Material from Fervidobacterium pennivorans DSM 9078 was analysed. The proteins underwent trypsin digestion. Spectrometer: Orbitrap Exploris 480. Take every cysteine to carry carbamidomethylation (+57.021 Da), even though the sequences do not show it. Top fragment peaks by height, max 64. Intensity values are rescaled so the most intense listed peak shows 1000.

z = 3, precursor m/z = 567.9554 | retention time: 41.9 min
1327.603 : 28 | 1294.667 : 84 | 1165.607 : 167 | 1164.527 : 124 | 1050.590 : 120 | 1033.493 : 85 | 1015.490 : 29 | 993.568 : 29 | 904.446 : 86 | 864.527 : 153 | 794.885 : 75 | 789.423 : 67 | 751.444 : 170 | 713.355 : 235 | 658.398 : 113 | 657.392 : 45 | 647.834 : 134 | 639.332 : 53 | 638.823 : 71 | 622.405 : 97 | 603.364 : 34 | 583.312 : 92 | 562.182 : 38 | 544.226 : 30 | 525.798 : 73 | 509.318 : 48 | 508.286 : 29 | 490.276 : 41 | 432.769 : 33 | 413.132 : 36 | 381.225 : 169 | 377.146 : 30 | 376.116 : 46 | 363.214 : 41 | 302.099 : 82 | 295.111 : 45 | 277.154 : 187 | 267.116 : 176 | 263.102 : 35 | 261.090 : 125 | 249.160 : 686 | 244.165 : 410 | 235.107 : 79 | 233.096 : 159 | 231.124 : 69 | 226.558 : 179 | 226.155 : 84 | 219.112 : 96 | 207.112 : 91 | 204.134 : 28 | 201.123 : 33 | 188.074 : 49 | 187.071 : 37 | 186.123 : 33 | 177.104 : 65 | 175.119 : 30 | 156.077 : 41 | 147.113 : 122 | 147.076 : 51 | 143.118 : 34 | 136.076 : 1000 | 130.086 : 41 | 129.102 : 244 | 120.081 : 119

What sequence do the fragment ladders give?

The 3+ precursor at m/z 567.9554 corresponds to a neutral mass of 1700.844 Da.

y ladder (C-terminus first), start = water + proton (19.018):
y1 147.113: +128.095 = K
y2 244.165: +97.052 = P
y3 381.225: +137.060 = H
y4 509.318: +128.093 = K
y5 622.405: +113.087 = L/I
y6 751.444: +129.039 = E
y7 864.527: +113.083 = L/I
y8 993.568: +129.041 = E
y9 1050.590: +57.022 = G
y10 1165.607: +115.017 = D
y11 1294.667: +129.060 = E
The last y ion falls 407.18 short of MH+, which corresponds to an unread stretch

Sequence with mass gaps: <407.18>EDGELELKHPK. I and L are not distinguished.

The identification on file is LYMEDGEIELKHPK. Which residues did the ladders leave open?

The gap of 407.18 is LYM, calculated 407.188.
The peptide's calculated mass is 1700.844 Da.

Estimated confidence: 0.99
Annotation: 147.113 [y1], 244.165 [y2], 381.225 [y3], 509.318 [y4], 622.405 [y5], 751.444 [y6], 864.527 [y7], 432.769 [y7++], 993.568 [y8], 1050.590 [y9], 525.798 [y9++], 1165.607 [y10], 583.312 [y10++], 1294.667 [y11], 647.834 [y11++], 713.355 [y12++], 794.885 [y13++], 277.154 [b2], 129.102 [y1-H2O], 130.086 [y1-NH3], 226.155 [y2-H2O], 363.214 [y3-H2O], 638.823 [y11-H2O++], 249.160 [a2], 187.071 [internal GE], 233.096 [internal ME-CO], 261.090 [internal ME], 267.116 [internal YM-CO], 295.111 [internal YM], 302.099 [internal EDG], 376.116 [internal MED], 508.286 [internal ELKH], 136.076 [immonium Y]